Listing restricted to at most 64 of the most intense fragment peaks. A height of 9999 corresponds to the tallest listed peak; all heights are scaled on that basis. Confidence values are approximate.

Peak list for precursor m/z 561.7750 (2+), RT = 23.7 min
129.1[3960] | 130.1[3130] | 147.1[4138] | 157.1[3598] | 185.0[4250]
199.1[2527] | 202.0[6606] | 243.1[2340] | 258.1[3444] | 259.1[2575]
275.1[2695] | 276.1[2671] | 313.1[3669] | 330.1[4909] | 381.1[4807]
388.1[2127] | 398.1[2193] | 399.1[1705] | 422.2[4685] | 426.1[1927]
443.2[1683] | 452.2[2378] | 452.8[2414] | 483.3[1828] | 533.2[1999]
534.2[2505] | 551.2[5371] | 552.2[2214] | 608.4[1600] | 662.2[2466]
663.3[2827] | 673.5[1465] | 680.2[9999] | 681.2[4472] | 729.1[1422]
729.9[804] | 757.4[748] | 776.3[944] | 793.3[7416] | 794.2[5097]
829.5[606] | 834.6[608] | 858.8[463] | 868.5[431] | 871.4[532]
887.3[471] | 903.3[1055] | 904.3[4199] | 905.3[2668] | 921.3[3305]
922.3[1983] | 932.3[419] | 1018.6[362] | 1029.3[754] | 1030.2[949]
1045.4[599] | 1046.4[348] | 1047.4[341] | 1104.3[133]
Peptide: SNQLEEFQK [high]
Modifications: none
Monoisotopic mass: 1121.5353 Da
Explained intensity: 62%
Bond coverage: 7 of 8
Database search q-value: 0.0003
Precursor neutral mass: 1121.535 Da
Explained peaks: 147.1 = y1; 275.1 = y2; 422.2 = y3; 551.2 = y4; 680.2 = y5; 793.3 = y6; 921.3 = y7; 202.0 = b2; 330.1 = b3; 443.2 = b4; 129.1 = y1-H2O; 258.1 = y2-NH3; 533.2 = y4-H2O; 534.2 = y4-NH3; 662.2 = y5-H2O; 663.3 = y5-NH3; 776.3 = y6-NH3; 388.1 = y6-H2O^2; 452.2 = y7-H2O^2; 185.0 = b2-NH3; 313.1 = b3-NH3; 426.1 = b4-NH3; 552.2 = y4+i; 681.2 = y5+i; 922.3 = y7+i

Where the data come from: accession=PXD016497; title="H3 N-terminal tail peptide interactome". Origin (species): Xenopus laevis. Experimental condition: material: egg extract; extract: biotinylated H3.3 N-terminal tail peptide pull-down, streptavidin beads. The peptides result from digestion with trypsin. Tandem mass spectra were obtained on Orbitrap Fusion by means of HCD fragmentation. Expect fragment mass errors of up to 0.5 m/z.